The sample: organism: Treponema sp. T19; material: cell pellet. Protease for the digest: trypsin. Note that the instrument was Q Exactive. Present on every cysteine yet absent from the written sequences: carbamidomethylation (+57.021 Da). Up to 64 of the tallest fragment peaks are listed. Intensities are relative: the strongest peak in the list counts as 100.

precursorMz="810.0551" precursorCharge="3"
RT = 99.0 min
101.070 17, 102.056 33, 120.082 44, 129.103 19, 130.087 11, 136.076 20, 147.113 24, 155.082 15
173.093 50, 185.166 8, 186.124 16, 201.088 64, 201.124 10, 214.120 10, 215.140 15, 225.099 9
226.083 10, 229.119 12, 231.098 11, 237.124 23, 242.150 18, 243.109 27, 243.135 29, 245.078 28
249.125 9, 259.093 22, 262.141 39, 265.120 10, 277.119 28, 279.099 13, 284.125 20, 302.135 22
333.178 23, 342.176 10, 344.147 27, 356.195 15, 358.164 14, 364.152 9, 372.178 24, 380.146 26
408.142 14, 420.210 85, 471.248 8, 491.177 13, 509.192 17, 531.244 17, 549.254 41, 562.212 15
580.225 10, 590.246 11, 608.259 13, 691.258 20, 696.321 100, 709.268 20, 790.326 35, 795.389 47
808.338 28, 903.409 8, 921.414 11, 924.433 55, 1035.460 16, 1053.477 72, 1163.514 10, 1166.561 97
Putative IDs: {"AETYDEVIQNVLEEVFESADK": "firm, 99%"}
Precursor mass error: +4.3 ppm
Measured neutral mass: 2427.143 Da
Order not fixed by the main ion series: A1-E2, Y4-D5, Q9-N10
Fragment ions:
696.321,y6
1166.561,y10
420.210,y4
1053.477,y9
201.088,b2
924.433,y8
173.093,a2
795.389,y7
120.082,Imm-F
549.254,y5
262.141,y2
790.326,b7-H2O
102.056,Imm-E
243.135,int. LE
808.338,b7
245.078,int. DE
277.119,int. FE
243.109,int. QN
344.147,int. DEV
380.146,int. TYD
147.113,y1
372.178,int. LEE
237.124,int. TY-CO
333.178,y3
302.135,b3
259.093,int. EE
691.258,b6-H2O
284.125,b3-H2O
709.268,b6
136.076,Imm-Y
129.103,y1-H2O
242.150,int. IQ
101.070,Imm-Q
509.192,int. ETYD
531.244,y5-H2O
186.124,int. NV-CO
1035.460,y9-H2O
562.212,b5-H2O
215.140,int. LE-CO
356.195,int. IQN
358.164,int. EEV
408.142,int. YDE
279.099,int. YD
229.119,int. EV
130.087,y1-NH3
231.098,int. ET
921.414,b8
1163.514,b10
342.176,int. QNV
201.124,int. EV-CO
214.120,int. NV
580.225,b5
265.120,int. TY
364.152,int. FES
249.125,int. FE-CO
471.248,int. VLEE
903.409,b8-H2O